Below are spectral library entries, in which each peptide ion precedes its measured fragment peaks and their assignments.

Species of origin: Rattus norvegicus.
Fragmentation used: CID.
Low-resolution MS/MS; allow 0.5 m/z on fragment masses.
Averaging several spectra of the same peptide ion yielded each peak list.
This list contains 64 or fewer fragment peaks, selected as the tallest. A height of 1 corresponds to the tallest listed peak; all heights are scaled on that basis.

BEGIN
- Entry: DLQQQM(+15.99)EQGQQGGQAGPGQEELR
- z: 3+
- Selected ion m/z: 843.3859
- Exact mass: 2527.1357
m/e          I            label
478.70       0.18         y9^2+
546.40       0.17         y4
596.10       0.10
600.50       0.11
633.80       0.08
655.30       0.17
664.00       0.20         y13^2+
666.00       0.15         b11^2+
674.40       0.08         y5
692.00       0.10
714.30       0.17
715.60       0.16
723.00       0.09         b13^2+
727.70       0.35         y14^2+
728.70       0.46
729.80       0.23
731.30       0.10         y6
749.00       0.09
756.70       0.45         y15^2+
760.50       0.09
765.00       0.10
768.10       0.10
769.10       0.19
770.30       0.09
777.70       0.12
778.80       0.10
780.40       0.10
783.10       0.18
786.90       0.14         b14^2+
787.60       0.08
789.20       0.12
794.70       0.10
796.50       0.08
797.70       0.21
798.60       0.09
799.10       0.14
804.90       0.12
806.90       0.17
811.30       0.17         y7-NH3 or y16-H2O^2+
814.10       0.36
816.80       0.13
820.80       0.30         y16^2+
822.60       1.00         b15^2+
823.40       0.38
824.10       0.72
825.30       0.49
826.10       0.59
826.80       0.12
828.00       0.25
828.60       0.64         y7
829.50       0.17         y7 isotope
885.30       0.84         y8
886.50       0.30
887.60       0.09
889.50       0.12         b7
956.40       0.27         y9
957.60       0.10         y9 isotope
959.50       0.11
1001.10      0.12
1017.60      0.16
1057.10      0.17
1086.80      0.10         y20^2+
1177.70      0.14         b22^2+
1330.60      0.12         b11
END
Confidence in the match: high

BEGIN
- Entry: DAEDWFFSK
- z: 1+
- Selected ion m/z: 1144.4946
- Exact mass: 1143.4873
m/e          I            label
381.30       0.17         y3
413.20       0.04
431.20       0.06
449.20       0.07
481.30       0.06
502.20       0.04
528.30       0.31         y4
529.40       0.06         y4 isotope
533.20       0.09
550.20       0.04
560.10       0.08
572.30       0.04
578.20       0.06
589.20       0.04
596.30       0.05
599.30       0.04
600.30       0.04
617.20       0.12         b5
618.30       0.04         b5 isotope
647.30       0.04
649.30       0.07
665.30       0.04
675.30       0.04
696.40       0.05
697.40       0.05
707.20       0.05
714.40       1.00         y5
715.40       0.28         y5 isotope
718.30       0.04
719.30       0.10
736.20       0.04
746.30       0.12         b6-H2O
747.20       0.07         b6-H2O isotope
764.30       0.26         b6
765.30       0.09         b6 isotope
794.30       0.04
796.40       0.04
812.50       0.05
829.40       0.33         y6
830.40       0.11         y6 isotope
833.30       0.04
851.40       0.04
865.40       0.04
866.40       0.06
867.40       0.04
883.30       0.05
893.30       0.12         b7-H2O
894.40       0.06         b7-H2O isotope
911.30       0.24         b7
912.40       0.08         b7 isotope
940.40       0.04
953.40       0.04
958.50       0.09         y7
980.40       0.11         b8-H2O
981.40       0.04         b8-H2O isotope
998.30       0.14         b8
999.40       0.05         b8 isotope
1029.50      0.75         y8
1030.50      0.31         y8 isotope
1108.60      0.05
1109.50      0.05
1126.40      0.46         precursor-H2O
1127.50      0.80         precursor-NH3
1128.50      0.31
END
Confidence in the match: high

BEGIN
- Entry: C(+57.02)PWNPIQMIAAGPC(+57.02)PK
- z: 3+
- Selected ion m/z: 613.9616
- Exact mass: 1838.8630
m/e          I            label
244.10       0.02
370.80       0.02
384.80       0.02
446.40       0.07
447.40       0.02
448.70       0.03
501.30       0.40         y4
502.30       0.08         y4 isotope
514.30       0.18         b8^2+
515.30       0.03
524.30       0.05
536.90       0.02
555.50       0.01
556.70       0.06
558.20       0.70         b4 or y5
559.30       0.14
560.30       0.02
570.70       1.00         b9^2+
571.80       0.23
573.20       0.01
582.90       0.01
585.50       0.01
586.30       0.01
592.40       0.02
594.60       0.03
595.50       0.03
596.50       0.03
597.30       0.04         b10-H2O^2+
598.60       0.03
599.50       0.02
600.70       0.01
601.60       0.02
602.40       0.02
603.60       0.06
604.10       0.04
605.00       0.01
629.30       0.17         y6
630.40       0.05         y6 isotope
642.00       0.64         y12^2+ or b11^2+
642.90       0.06
654.40       0.02
661.70       0.01
670.50       0.69         b12^2+
671.40       0.08
673.60       0.02
700.30       0.26         y7
701.40       0.07         y7 isotope
702.50       0.01
756.20       0.02
761.50       0.02
768.20       0.03         b6
790.00       0.01
795.50       0.13
797.00       0.01
797.70       0.01
798.90       0.03         b14^2+
813.50       0.02         y8
838.70       0.02
896.40       0.07         b7
897.40       0.03         b7 isotope
1010.40      0.01
1027.40      0.13         b8
1028.40      0.06         b8 isotope
1029.40      0.02
END
Confidence in the match: high

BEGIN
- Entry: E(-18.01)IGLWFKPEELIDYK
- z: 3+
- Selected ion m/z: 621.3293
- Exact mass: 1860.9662
m/e          I            label
310.10       0.07         y2
367.20       0.04
395.10       0.12         b4
396.20       0.02         b4 isotope
425.30       0.03
435.20       0.02
491.10       0.02
503.70       0.09         y8^2+
504.40       0.03
527.80       0.02
538.30       0.07         y4
547.00       0.02
547.90       0.02
553.30       0.03
560.20       0.02
568.00       0.42         y9^2+
581.20       0.36         b5
582.30       0.11         b5 isotope
600.30       0.03
602.30       0.03
603.30       0.05
604.50       0.03
605.30       0.02
606.30       0.03         b10^2+
609.50       0.03
611.50       0.03
612.40       0.05
613.00       0.03
632.50       0.02
641.50       0.95         y10^2+
642.40       0.11
651.30       0.02         y5
654.10       0.02
662.90       0.04         b11^2+
683.70       0.03
689.70       0.02
700.50       0.02
705.50       0.09
710.40       0.02
719.40       0.03         b12^2+
725.70       0.03
728.20       0.15         b6
729.10       0.04         b6 isotope
730.00       0.02
734.60       1.00         y11^2+
735.40       0.23
745.60       0.03
746.60       0.02
748.30       0.02
754.20       0.02
768.10       0.06
770.40       0.03
771.40       0.02
774.10       0.02
777.00       0.04         b13^2+
779.20       0.02
813.80       0.02
819.80       0.03
856.10       0.02
857.50       0.02
972.40       0.02
1006.50      0.05         y8
1007.50      0.03         y8 isotope
1211.50      0.03         b10
END
Confidence in the match: high